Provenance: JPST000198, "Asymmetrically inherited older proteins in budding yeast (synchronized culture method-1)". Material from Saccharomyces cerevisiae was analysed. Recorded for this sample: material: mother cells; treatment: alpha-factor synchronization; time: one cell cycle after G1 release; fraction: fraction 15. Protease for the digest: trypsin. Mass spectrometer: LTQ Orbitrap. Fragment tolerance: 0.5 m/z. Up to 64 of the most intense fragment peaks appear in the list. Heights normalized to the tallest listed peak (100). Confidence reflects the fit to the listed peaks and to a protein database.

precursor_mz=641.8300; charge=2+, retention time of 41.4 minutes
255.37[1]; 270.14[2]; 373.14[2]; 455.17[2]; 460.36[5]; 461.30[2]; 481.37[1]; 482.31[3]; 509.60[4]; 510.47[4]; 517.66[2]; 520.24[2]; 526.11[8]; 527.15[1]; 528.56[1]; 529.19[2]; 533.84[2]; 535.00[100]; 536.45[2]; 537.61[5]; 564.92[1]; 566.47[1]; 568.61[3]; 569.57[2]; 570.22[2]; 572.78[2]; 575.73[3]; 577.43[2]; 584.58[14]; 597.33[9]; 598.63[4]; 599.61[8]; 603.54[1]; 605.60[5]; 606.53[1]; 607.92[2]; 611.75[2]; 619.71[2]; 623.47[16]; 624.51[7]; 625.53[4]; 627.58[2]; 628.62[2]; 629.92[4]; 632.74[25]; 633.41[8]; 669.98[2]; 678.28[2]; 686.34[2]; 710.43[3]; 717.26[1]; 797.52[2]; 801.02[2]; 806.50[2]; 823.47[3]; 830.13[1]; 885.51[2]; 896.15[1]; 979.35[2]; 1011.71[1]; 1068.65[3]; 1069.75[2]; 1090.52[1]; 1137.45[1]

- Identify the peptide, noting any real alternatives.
  DVPNFIHSTPR
Probability: 99%

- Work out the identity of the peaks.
  373.14 y3, 460.36 y4, 461.30 y4 M+1, 526.11 y9-H2O²⁺, 535.00 y9²⁺, 584.58 y10²⁺, 597.33 y5, 632.74 parent-H2O²⁺, 710.43 y6, 823.47 b7, 1068.65 y9, 1069.75 y9 M+1

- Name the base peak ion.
  What appears at m/z 535.00 is y9²⁺, namely the last 9 residues (PNFIHSTPR), charge 2+.